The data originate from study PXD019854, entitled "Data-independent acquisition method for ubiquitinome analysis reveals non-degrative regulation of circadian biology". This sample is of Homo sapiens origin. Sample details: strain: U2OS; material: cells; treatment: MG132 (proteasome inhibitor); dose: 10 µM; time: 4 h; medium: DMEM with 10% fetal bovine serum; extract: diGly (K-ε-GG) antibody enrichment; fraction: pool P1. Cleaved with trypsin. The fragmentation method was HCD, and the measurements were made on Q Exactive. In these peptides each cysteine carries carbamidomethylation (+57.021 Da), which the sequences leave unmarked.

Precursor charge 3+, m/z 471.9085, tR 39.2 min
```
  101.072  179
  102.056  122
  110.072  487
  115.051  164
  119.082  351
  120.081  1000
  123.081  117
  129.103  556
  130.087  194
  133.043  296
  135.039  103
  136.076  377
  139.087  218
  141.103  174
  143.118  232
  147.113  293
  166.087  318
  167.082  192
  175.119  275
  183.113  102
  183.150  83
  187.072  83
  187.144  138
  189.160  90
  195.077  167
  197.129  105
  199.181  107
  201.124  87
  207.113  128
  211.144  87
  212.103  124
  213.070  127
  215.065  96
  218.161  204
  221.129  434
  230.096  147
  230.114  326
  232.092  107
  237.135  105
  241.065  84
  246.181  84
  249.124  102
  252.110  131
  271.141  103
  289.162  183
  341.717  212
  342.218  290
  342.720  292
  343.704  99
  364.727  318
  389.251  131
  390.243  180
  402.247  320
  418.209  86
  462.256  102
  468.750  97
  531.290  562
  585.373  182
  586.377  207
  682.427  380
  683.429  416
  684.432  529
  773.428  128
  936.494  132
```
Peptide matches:
- TQTFYK[GG]ELNR [99%]
Mods: a diglycine remnant of ubiquitin on K6 | Calculated monoisotopic mass: 1412.7048 Da | Error: -0.8 ppm | Intensity explained: 28% | Cleavages seen: 7 of 9 | Source protein: Integrator complex subunit 14 (INTS14, Q96SY0) | Position in protein: 430-439 | Organism: Homo sapiens | Residues whose order the peaks leave open: T1-Q2, T3-F4
Annotated peaks: 175.12 is y1+, 289.16 is y2+, 402.25 is y3+, 531.29 is y4+, 773.43 is y5+, 936.49 is y6+, 468.75 is y6++, 230.11 is b2+, 212.10 is b2-H2O+, 101.07 is imm. Q, 102.06 is imm. E, 120.08 is imm. F, 136.08 is imm. Y